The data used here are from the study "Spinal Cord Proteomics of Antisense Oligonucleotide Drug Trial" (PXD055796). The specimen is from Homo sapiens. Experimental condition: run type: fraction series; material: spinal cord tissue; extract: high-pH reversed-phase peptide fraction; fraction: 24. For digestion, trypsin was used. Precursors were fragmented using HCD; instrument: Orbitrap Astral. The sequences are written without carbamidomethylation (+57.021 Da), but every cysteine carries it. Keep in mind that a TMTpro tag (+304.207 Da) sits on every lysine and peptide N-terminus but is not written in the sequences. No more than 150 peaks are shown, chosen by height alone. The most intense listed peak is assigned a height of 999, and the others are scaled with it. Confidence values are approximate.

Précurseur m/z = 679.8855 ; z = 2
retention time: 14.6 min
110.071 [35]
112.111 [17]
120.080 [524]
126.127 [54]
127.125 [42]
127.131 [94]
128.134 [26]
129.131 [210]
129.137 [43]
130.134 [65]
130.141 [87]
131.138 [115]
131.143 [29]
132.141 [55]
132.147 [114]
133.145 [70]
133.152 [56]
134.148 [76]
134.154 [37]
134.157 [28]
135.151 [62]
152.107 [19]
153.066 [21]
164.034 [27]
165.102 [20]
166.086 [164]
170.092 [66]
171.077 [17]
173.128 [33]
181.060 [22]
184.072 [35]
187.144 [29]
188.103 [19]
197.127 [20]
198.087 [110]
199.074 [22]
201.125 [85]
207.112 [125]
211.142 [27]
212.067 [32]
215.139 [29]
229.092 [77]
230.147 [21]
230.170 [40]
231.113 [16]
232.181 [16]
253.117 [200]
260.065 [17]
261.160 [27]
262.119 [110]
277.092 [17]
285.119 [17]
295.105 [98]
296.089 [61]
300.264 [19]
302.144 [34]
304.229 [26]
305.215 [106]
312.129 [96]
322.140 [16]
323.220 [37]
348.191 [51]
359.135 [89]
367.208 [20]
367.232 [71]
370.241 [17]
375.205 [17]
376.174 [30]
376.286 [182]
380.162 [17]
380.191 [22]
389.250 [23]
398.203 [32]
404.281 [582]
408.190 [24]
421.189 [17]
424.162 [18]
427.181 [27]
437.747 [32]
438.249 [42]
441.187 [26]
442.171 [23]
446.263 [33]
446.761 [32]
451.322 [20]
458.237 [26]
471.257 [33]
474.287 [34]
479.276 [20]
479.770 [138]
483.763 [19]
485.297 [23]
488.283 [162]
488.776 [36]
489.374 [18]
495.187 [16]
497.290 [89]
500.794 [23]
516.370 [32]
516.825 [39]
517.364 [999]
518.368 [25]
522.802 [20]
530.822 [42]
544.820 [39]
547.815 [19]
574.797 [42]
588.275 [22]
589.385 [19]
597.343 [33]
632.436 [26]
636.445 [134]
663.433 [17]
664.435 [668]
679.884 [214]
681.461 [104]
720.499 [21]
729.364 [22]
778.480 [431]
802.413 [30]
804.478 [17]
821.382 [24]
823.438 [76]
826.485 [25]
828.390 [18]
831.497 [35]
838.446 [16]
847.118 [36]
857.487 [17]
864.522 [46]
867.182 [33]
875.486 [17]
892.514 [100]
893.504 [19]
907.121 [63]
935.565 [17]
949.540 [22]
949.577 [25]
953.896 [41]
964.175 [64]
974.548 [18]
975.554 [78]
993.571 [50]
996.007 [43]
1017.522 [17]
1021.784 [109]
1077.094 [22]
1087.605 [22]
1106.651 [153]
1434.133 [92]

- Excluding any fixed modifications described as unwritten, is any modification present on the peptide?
  No, none to report.

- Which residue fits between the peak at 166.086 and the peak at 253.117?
  A residue mass of 87.032, that of serine (S), matches the observed gap of 87.031.

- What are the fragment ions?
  {"120.08": "Imm-F", "126.13": "reporter ion", "127.13": "reporter ion", "127.13": "reporter ion", "128.13": "reporter ion", "129.13": "reporter ion", "129.14": "reporter ion", "130.13": "reporter ion", "130.14": "reporter ion", "131.14": "reporter ion", "131.14": "reporter ion", "132.14": "reporter ion", "132.15": "reporter ion", "133.15": "reporter ion", "133.15": "reporter ion", "134.15": "reporter ion", "134.15": "reporter ion", "134.16": "reporter ion", "135.15": "reporter ion", "166.09": "y(1)", "173.13": "int(LS-CO)", "187.14": "int(TL-CO)", "197.13": "int(TL-H2O)", "201.13": "int(LS)", "215.14": "int(TL)", "229.09": "int(NN)", "253.12": "y(2)", "261.16": "int(LF)", "262.12": "int(FN)", "305.22": "cleaved tag", "348.19": "y(3)-H2O", "375.21": "int(LFN)", "376.29": "a(1)", "404.28": "b(1)", "489.37": "a(2)", "517.36": "b(2)", "518.37": "b(2) isotope", "636.45": "a(3)", "664.44": "b(3)", "679.88": "prec^2+", "778.48": "b(4)", "864.52": "a(5)", "875.49": "b(5)-NH3", "892.51": "b(5)", "975.55": "b(6)-H2O", "993.57": "b(6)", "1106.65": "b(7)"}

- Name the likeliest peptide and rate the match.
  1. VLFNNTLSF: 0.99

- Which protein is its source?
  Histamine N-methyltransferase (HNMT, P50135), residues 279 to 287.